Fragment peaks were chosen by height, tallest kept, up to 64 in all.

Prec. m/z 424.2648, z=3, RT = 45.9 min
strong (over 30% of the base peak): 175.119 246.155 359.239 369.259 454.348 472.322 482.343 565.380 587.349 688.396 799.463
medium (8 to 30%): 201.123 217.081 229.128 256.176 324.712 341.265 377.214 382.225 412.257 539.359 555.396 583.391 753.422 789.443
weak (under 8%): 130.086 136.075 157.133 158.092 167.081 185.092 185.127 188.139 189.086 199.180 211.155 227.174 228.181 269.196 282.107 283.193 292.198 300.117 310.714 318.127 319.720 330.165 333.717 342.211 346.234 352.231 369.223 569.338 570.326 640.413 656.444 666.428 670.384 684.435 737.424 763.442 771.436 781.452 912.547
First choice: RVLITTDLLAR, 99%
Mods: none
Error: -3.4 ppm
Explained intensity: 85%
Bond coverage: 9 of 10
Neutral mass: 1269.773 Da
Order not shown by the fragments: R1-V2
Annotation: y1 175.119; y2 246.155; y3 359.239; y4 472.322; y5 587.349; y6 688.396; y7 789.443; b2 256.176; b3 369.259; b4 482.343; b5 583.391; b5^2 292.198; b6 684.435; b7 799.463; b8 912.547; y1-17 158.092; y2-17 229.128; y3-17 342.211; y5-18 569.338; y5-17 570.326; y6-18 670.384; y7-18 771.436; b3-17 352.231; b5-18 565.380; b5-18^2 283.193; b6-18 666.428; b6-18^2 333.717; b7-18 781.452; a2 228.181; a3 341.265; a4 454.348; a5 555.396; a6 656.444; int. LA-28 157.133; int. LA 185.127; int. TD-28 189.086; int. LI-28 199.180; int. TD 217.081; int. LI 227.174; int. TTD-18 300.117; int. TTD 318.127; int. TDL 330.165

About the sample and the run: Species of origin: Homo sapiens. Fragmentation by HCD.